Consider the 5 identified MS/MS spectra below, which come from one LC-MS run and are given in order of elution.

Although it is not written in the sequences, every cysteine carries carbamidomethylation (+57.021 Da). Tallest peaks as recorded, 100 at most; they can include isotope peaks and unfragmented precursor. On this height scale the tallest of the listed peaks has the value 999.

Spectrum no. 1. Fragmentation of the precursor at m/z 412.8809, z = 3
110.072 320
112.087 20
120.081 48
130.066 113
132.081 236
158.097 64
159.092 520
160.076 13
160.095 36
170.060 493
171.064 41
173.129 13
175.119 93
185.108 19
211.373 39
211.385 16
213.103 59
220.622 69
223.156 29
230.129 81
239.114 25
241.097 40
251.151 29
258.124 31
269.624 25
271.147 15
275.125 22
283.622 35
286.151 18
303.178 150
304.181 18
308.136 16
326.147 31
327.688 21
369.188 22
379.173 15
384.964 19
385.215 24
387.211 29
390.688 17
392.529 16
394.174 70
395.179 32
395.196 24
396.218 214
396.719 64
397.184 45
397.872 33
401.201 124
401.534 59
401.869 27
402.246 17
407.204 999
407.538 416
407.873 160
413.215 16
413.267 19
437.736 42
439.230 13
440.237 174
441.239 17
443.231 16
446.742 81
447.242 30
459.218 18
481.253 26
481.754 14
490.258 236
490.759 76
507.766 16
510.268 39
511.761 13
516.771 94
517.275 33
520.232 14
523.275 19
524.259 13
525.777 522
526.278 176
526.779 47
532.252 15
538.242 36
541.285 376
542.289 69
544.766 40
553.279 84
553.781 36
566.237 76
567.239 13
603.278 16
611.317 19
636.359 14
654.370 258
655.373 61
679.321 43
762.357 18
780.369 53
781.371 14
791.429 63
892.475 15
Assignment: WASTHLTHQR
How sure: 99%
Elemental formula: C54H81N19O15
Backbone bonds with an ion: 9 of 9
Observed mass: 1235.621 Da
Order taken from the database: none
Fragment assignments:
immonium H 110.072
immonium R-NH3 112.087
immonium W 159.092
immonium W isotope 160.095
y1+ 175.119
y3++ 220.622
HL-CO internal 223.156
a2+ 230.129
TH internal 239.114
HL internal 251.151
b2+ 258.124
y4++ 271.147
y2-NH3+ 286.151
y2+ 303.178
y2+ isotope 304.181
STH-H2O internal 308.136
STH internal 326.147
y5++ 327.688
y6-H2O++ 387.211
y6++ 396.218
y6++ isotope 396.719
ASTH internal 397.184
precursor-NH3+++ 407.204
precursor-NH3+++ isotope 407.538
precursor-NH3+++ 2nd isotope 407.873
y7-H2O++ 437.736
STHL internal 439.230
y3+ 440.237
y3+ isotope 441.239
y7++ 446.742
y7++ isotope 447.242
y8-H2O++ 481.253
y8-H2O++ isotope 481.754
y8++ 490.258
y8++ isotope 490.759
y9-H2O++ 516.771
y9-H2O++ isotope 517.275
y4-H2O+ 523.275
y4-NH3+ 524.259
y9++ 525.777
y9++ isotope 526.278
y9++ 2nd isotope 526.779
y4+ 541.285
y4+ isotope 542.289
y5-H2O+ 636.359
y5+ 654.370
y5+ isotope 655.373
y6+ 791.429
y7+ 892.475

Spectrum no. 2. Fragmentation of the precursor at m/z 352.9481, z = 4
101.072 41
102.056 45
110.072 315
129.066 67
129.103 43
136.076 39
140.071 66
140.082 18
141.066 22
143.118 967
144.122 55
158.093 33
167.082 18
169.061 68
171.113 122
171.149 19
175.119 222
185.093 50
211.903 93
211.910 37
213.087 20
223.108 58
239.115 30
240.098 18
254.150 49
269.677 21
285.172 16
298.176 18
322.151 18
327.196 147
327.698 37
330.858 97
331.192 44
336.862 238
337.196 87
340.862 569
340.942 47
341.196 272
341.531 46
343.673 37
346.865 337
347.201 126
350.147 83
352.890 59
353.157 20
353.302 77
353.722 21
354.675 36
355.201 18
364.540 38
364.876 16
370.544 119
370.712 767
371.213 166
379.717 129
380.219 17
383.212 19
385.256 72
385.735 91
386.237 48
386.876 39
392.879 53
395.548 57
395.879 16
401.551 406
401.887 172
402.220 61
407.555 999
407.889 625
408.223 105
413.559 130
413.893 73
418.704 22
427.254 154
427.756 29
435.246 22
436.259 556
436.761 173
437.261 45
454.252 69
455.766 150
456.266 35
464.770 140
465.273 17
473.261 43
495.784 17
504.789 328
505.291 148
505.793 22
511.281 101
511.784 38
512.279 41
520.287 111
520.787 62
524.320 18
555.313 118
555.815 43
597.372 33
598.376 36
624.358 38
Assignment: GIETHTTRQPLR
How sure: 99%
Elemental formula: C59H101N21O19
Backbone bonds with an ion: 7 of 11
Protein: Protein FAM27D1 (FAM27D1, Q5T7N8)
Observed mass: 1407.763 Da
Order taken from the database: G1-I2, T7-Q9, P10-L11
Fragment assignments:
immonium Q 101.072
immonium E 102.056
immonium H 110.072
a2+ 143.118
a2+ isotope 144.122
y1-NH3+ 158.093
b2+ 171.113
y1+ 175.119
y8+++ 336.862
y8+++ isotope 337.196
y9+++ 370.544
y3+ 385.256
y6++ 385.735
y6++ isotope 386.237
y10+++ 413.559
y10+++ isotope 413.893
y7-H2O++ 427.254
y7-H2O++ isotope 427.756
y7++ 436.259
y7++ isotope 436.761
y7++ 2nd isotope 437.261
y8-H2O++ 495.784
y8++ 504.789
y8++ isotope 505.291
y8++ 2nd isotope 505.793
y9++ 555.313
y9++ isotope 555.815

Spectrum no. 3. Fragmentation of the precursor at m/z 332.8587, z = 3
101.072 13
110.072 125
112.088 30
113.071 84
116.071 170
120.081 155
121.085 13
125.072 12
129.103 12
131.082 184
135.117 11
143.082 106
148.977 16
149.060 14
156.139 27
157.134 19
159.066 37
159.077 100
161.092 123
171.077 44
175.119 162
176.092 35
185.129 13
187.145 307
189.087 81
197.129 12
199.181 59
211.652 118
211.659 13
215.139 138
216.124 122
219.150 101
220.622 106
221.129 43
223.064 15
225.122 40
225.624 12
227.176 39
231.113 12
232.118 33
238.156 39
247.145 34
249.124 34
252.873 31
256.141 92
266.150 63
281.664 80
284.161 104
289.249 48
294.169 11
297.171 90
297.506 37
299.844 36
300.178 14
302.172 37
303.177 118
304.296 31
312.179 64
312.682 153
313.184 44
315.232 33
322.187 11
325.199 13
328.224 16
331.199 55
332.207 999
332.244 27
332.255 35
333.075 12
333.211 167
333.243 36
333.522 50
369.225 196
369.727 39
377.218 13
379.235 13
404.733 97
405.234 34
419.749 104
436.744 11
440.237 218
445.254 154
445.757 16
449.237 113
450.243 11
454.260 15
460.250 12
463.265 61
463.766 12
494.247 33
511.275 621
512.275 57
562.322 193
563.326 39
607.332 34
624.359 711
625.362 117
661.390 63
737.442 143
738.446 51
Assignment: ASTLLAHQR
How sure: 99%
Elemental formula: C42H73N15O13
Backbone bonds with an ion: 8 of 8
Protein: Zinc finger protein 112 (ZNF112, Q9UJU3)
Observed mass: 995.554 Da
Order taken from the database: none
Fragment assignments:
immonium Q 101.072
immonium H 110.072
immonium R-NH3 112.088
a2+ 131.082
LA-CO internal 157.134
b2+ 159.077
ST-CO internal 161.092
ST-H2O internal 171.077
y1+ 175.119
LA internal 185.129
TL-CO internal 187.145
ST internal 189.087
TL-H2O internal 197.129
LL-CO internal 199.181
TL internal 215.139
y3++ 220.622
LL internal 227.176
y4++ 256.141
STL-H2O internal 284.161
STL internal 302.172
y2+ 303.177
y5++ 312.682
y5++ isotope 313.184
LAH internal 322.187
TLL internal 328.224
y6++ 369.225
y6++ isotope 369.727
y7++ 419.749
y3+ 440.237
y8-H2O++ 454.260
y8++ 463.265
y8++ isotope 463.766
y4-NH3+ 494.247
y4+ 511.275
y4+ isotope 512.275
y5-NH3+ 607.332
y5+ 624.359
y5+ isotope 625.362
y6+ 737.442
y6+ isotope 738.446

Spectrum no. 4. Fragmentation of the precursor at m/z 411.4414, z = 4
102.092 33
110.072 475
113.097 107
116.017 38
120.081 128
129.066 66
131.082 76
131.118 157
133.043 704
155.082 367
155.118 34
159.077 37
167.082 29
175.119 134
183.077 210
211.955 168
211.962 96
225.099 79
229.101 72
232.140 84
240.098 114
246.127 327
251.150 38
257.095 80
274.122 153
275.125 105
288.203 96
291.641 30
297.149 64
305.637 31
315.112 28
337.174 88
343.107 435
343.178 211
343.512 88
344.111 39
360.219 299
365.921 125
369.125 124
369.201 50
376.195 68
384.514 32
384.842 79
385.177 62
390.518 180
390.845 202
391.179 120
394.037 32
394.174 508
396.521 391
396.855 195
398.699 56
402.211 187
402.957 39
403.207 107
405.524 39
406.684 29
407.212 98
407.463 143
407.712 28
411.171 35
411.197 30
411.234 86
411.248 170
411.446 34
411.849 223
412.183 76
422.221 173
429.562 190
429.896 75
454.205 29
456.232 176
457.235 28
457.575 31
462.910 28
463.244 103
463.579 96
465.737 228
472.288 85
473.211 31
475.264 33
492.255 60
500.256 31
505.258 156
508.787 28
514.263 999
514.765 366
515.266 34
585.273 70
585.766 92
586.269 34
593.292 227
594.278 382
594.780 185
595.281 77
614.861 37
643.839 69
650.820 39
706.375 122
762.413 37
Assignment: [-17.0265]-QACICPSHLHSHGR
How sure: 99%
Elemental formula: C67H103N25O20S2
Backbone bonds with an ion: 12 of 13
Protein: Zinc finger protein 57 (ZNF57, Q68EA5)
Observed mass: 1641.736 Da
Order taken from the database: Q1-A2
Fragment assignments:
immonium H 110.072
immonium C(cam) 133.043
a2+ 155.082
y1+ 175.119
b2+ 183.077
SH internal 225.099
y2+ 232.140
CI-CO internal 246.127
HL internal 251.150
CI internal 274.122
y5++ 297.149
a3+ 315.112
b3+ 343.107
y9+++ 343.178
y9+++ isotope 343.512
b3+ isotope 344.111
y12++++ 365.921
y3+ 369.201
y10+++ 396.521
y10+++ isotope 396.855
y7++ 422.221
y4+ 456.232
y4+ isotope 457.235
y8++ 465.737
y9-H2O++ 505.258
y9++ 514.263
y9++ isotope 514.765
y9++ 2nd isotope 515.266
y10-H2O++ 585.273
y10-NH3++ 585.766
y10-NH3++ isotope 586.269
y5+ 593.292
y10++ 594.278
y10++ isotope 594.780
y10++ 2nd isotope 595.281
y11++ 650.820
y6+ 706.375

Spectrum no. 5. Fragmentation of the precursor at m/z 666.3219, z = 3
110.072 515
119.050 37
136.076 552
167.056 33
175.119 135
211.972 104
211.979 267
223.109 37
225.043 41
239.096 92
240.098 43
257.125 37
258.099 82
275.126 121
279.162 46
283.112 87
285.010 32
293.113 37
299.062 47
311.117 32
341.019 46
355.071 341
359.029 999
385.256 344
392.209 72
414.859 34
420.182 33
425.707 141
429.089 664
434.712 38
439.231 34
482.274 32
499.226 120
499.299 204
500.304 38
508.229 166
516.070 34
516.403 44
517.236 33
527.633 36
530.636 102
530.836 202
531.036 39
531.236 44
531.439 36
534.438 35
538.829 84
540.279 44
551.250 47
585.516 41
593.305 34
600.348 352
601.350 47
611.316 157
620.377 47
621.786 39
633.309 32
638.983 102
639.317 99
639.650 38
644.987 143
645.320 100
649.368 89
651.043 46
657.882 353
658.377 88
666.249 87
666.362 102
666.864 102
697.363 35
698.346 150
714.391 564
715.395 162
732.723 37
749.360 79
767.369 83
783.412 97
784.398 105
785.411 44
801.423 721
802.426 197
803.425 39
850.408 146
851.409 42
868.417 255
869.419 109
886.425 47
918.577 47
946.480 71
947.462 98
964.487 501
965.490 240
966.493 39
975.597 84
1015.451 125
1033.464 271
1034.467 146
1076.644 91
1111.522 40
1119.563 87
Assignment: TSLHTASSTM[+15.9949]YSNTNPLR
How sure: 99%
Elemental formula: C82H133N25O31S
Backbone bonds with an ion: 12 of 17
Protein: Highly divergent homeobox (HDX, Q7Z353)
Observed mass: 1995.944 Da
Order taken from the database: T1-H4, S8-T9, P16-L17
Fragment assignments:
immonium H 110.072
immonium Y 136.076
y1+ 175.119
y3+ 385.256
y7-H2O++ 392.209
b9-H2O++ 434.712
b4+ 439.231
y4-NH3+ 482.274
y4+ 499.299
y4+ isotope 500.304
b10-H2O++ 508.229
b10++ 517.236
b5+ 540.279
b6-H2O+ 593.305
y5+ 600.348
y5+ isotope 601.350
b6+ 611.316
precursor-CH4SO+++ 644.987
precursor-CH4SO+++ isotope 645.320
y6-NH3+ 697.363
b7+ 698.346
y6+ 714.391
y6+ isotope 715.395
b8-H2O+ 767.369
y7-H2O+ 783.412
y7-NH3+ 784.398
y7+ 801.423
y7+ isotope 802.426
y7+ 2nd isotope 803.425
b9-H2O+ 868.417
b9-H2O+ isotope 869.419
b9+ 886.425
y8-H2O+ 946.480
y8-NH3+ 947.462
y8+ 964.487
y8+ isotope 965.490
y8+ 2nd isotope 966.493
b10-H2O+ 1015.451
b10+ 1033.464
b10+ isotope 1034.467
y9+ 1111.522

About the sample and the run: The sample was prepared from Homo sapiens. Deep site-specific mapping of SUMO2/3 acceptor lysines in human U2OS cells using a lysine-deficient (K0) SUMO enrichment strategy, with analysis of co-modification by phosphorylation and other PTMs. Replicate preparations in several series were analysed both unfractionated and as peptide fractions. Conditions of this sample: strain: U2OS; material: cells; method: Q Exactive HF; fraction: F5. Peptides were generated by digestion with trypsin. Fragmentation by HCD.